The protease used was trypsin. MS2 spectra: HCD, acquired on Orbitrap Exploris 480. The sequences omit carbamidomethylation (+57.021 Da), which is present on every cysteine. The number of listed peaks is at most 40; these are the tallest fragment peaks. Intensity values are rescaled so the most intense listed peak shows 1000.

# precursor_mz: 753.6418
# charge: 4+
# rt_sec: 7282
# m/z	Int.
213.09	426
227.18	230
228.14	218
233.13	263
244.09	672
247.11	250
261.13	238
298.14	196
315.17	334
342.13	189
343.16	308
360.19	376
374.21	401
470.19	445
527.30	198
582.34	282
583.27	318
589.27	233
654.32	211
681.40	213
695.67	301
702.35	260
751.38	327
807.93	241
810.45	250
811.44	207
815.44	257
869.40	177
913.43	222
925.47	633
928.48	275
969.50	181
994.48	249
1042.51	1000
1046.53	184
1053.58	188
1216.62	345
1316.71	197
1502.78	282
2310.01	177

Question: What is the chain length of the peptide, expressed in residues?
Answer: Length: 27 residues.

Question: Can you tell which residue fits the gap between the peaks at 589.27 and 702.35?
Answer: Taking the difference yields 113.08, in agreement with leucine or isoleucine (L/I), residue mass 113.08.

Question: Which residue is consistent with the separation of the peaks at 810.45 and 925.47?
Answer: The spacing of 115.02 matches asparagine (N) with deamidation, whose residue mass is 115.03.

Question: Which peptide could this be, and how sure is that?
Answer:
#1 GADVVM[Oxidation]ILLPDEQIADVYKN[Deamidated]EVHANIK (98%)

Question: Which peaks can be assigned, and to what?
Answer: y5 at 582.34; y6 at 681.40; y7 at 810.45; y8 at 925.47; y9 at 1053.58; y9^2 at 527.30; y10 at 1216.62; y13^2 at 751.38; y14^2 at 807.93; y18^2 at 1042.51; b3 at 244.09; b4 at 343.16; b6 at 589.27; b7 at 702.35; b8 at 815.44; a4 at 315.17; int(PD) at 213.09; int(IL) at 227.18; int(NI) at 228.14; int(M[Oxidation]I-CO) at 233.13; int(VM[Oxidation]) at 247.11; int(M[Oxidation]I) at 261.13; int(PDE) at 342.13; int(VM[Oxidation]I) at 360.19; int(M[Oxidation]IL) at 374.21; int(PDEQ) at 470.19; int(PDEQI) at 583.27